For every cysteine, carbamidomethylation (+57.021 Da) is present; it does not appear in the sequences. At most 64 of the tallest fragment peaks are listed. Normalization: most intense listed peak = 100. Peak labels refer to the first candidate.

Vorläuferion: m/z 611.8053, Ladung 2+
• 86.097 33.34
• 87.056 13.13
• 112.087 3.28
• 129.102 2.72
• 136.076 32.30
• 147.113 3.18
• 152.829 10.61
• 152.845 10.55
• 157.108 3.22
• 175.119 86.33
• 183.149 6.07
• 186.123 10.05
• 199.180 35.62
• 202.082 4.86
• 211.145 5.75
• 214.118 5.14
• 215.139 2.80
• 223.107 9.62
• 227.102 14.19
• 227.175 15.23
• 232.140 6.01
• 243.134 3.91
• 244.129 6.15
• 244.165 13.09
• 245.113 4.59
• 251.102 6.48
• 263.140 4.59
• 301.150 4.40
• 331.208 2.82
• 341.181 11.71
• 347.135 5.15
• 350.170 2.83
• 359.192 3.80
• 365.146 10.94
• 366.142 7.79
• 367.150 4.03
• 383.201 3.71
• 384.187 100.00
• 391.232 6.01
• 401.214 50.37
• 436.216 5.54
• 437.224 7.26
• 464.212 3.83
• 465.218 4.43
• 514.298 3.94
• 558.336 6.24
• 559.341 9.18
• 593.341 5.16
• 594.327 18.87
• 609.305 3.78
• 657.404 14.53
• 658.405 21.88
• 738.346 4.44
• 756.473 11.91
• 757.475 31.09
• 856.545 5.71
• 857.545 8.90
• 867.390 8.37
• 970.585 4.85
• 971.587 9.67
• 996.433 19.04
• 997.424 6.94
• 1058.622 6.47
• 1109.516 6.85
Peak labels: 147.113 y1; 244.165 y2; 391.232 y3; 609.305 y5; 738.346 y6; 867.390 y7; 996.433 y8; 1109.516 y9; 227.175 b2; 129.102 y1-H2O; 199.180 a2; 86.097 immonium L/I
Best match: ILEEESMFPK
Certainty: confident
Formula: C55H87N11O18S
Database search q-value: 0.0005
Protein match: Myosin heavy chain, muscle (PSYICH_LOCUS1747, A0A9P0CBR1)
Precursor neutral mass: 1221.596 Da
Peptide ends: one end was not made by the enzyme

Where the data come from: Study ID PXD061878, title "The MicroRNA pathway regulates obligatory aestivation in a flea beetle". Organism(s): Psylliodes chrysocephalus. The sample: material: whole body, adult females (pool of 4). Enzyme used for proteolysis: trypsin. Setup: Q Exactive, HCD.